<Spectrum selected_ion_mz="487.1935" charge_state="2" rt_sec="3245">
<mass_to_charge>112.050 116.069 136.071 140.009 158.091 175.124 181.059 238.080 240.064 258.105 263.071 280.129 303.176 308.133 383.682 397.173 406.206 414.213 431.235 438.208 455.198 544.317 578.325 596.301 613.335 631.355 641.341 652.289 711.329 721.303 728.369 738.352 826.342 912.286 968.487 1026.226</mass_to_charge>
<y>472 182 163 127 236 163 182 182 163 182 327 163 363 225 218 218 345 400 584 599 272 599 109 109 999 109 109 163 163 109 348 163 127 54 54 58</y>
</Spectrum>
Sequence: M[+15.9949]DS[+79.9663]IQQR
Probability correct: 99%
Modified residues: oxidation on M1 and phosphorylation on S3
Chemical formula: C34H61N12O17PS
Theoretical neutral mass: 972.3736 Da
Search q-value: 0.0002
Measured neutral mass: 972.372 Da
Order not fixed by the main ion series: Q6-R7
Annotated peaks: 158.091 -> y(1)-NH3, 263.071 -> b(2), 303.176 -> y(2), 414.213 -> y(3)-NH3, 431.235 -> y(3), 438.208 -> precursor-H3PO4++, 544.317 -> y(4), 613.335 -> y(5)-H3PO4, 728.369 -> y(6)-H3PO4, 826.342 -> y(6)

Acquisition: The sample was taken from Arabidopsis thaliana. Protease: trypsin. Data acquired on TripleTOF 5600.